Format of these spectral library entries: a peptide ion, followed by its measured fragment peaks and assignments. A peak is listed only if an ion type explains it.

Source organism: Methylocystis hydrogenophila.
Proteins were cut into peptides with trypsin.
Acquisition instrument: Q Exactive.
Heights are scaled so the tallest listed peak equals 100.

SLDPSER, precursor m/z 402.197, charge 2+
60.045 9 a1
70.066 67 P immonium
84.045 12 E-H2O immonium
86.097 42 L/I immonium
102.055 5 E immonium
112.087 4 R-NH3 immonium
173.128 100 a2
175.119 25 y1
201.124 27 b2
229.119 3 int. LD
244.626 10 y4 2+
316.152 7 b3
391.195 4 y3
471.219 3 y4-NH3
488.246 67 y4
603.271 17 y5
Confidence: probable, 90%

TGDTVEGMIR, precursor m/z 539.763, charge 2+
217.082 10 int. DT
256.093 10 b3-H2O
271.176 4 y2-NH3
274.103 42 b3
288.203 6 y2
357.140 21 b4-H2O
375.151 19 b4
419.243 3 y3
446.226 4 a5
451.724 3 y8-H2O 2+
456.209 9 b5-H2O
474.220 4 b5
476.265 52 y4
480.235 4 y9-H2O 2+
530.758 6 precursor-H2O 2+
587.296 6 y5-H2O
605.308 100 y5
704.376 49 y6
805.424 38 y7
920.451 28 y8
959.465 4 y9-H2O
977.472 19 y9
Confidence: confident, 99%

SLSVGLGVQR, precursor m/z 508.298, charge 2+
72.082 15 V immonium
84.045 2 Q-NH3 immonium
86.097 29 L/I immonium
129.102 3 int. VG-CO
143.118 8 int. GL-CO
157.097 2 int. VG
159.113 21 int. SV-CO
171.113 5 int. GL
173.129 100 a2
175.119 9 y1
187.108 7 int. SV
201.123 38 b2
226.118 2 int. SVG-H2O
228.134 3 int. VQ
244.129 5 int. SVG
270.145 25 b3-H2O
286.150 3 y2-NH3
288.155 14 b3
303.178 4 y2
369.215 5 b4-H2O
402.247 4 y3
459.268 27 y4
572.352 10 y5
612.348 2 y6-NH3
629.373 71 y6
728.442 22 y7
797.459 2 y8-H2O
815.473 65 y8
Confidence: confident, 99%